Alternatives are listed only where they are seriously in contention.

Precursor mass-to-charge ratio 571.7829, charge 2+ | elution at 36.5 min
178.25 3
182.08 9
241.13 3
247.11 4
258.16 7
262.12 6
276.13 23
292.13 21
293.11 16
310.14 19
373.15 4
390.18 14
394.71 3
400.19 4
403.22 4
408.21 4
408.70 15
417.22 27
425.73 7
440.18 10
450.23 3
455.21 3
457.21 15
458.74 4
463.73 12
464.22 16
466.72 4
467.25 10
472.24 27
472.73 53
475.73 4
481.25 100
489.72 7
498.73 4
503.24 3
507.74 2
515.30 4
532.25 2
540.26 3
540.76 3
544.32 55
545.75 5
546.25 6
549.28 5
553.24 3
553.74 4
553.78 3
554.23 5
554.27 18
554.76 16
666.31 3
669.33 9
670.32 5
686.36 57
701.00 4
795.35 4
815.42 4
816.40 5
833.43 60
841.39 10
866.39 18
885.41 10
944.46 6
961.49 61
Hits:
1. TRTNVNFQY, probability 99%
Formula: C50H75N15O16
Calculated mass: 1141.5516 Da
Explained intensity: 69%
Protein: Glycerol-3-phosphate acyltransferase 3 (GPAT3, Q53EU6)
Protein positions: 128-136
Taxon: Homo sapiens
Order not shown by the fragments: T1-R2, T3-N4, V5-N6
Annotation:
178.25 3 none
182.08 9 y1
241.13 3 b2-NH3
247.11 4 none
258.16 7 b2
262.12 6 internal NF
276.13 23 internal FQ
292.13 21 y2-H2O
293.11 16 y2-NH3
310.14 19 y2
373.15 4 none
390.18 14 internal NFQ
394.71 3 none
400.19 4 none
403.22 4 none
408.21 4 b7-H2O 2+
408.70 15 b7-NH3 2+
417.22 27 b7 2+
425.73 7 none
440.18 10 y3-NH3
450.23 3 none
455.21 3 none
457.21 15 y3
458.74 4 none
463.73 12 none
464.22 16 none
466.72 4 none
467.25 10 none
472.24 27 b8-H2O 2+
472.73 53 b8-NH3 2+
475.73 4 none
481.25 100 b8 2+
489.72 7 none
498.73 4 none
503.24 3 none
507.74 2 none
515.30 4 none
532.25 2 none
540.26 3 none
540.76 3 none
544.32 55 none
545.75 5 none
546.25 6 none
549.28 5 none
553.24 3 y4-H2O
553.74 4 none
553.78 3 none
554.23 5 y4-NH3
554.27 18 none
554.76 16 none
666.31 3 none
669.33 9 b6-NH3
670.32 5 y5
686.36 57 b6
701.00 4 none
795.35 4 none
815.42 4 b7-H2O
816.40 5 b7-NH3
833.43 60 b7
841.39 10 none
866.39 18 none
885.41 10 y7
944.46 6 b8-NH3
961.49 61 b8

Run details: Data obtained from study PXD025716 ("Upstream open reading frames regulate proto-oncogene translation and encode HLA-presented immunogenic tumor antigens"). Sample organism: Homo sapiens. Recorded for this sample: material: CD34-enriched hematopoietic progenitor cells from mobilized blood; clinical group: benign (no hematological malignancy); extract: HLA class I peptides (W6/32 immunoaffinity); method: nano-LC-MS/MS, Orbitrap Fusion Lumos, CID, positive. Note that the peptides were measured with no protease digestion. Fragmentation type: CID.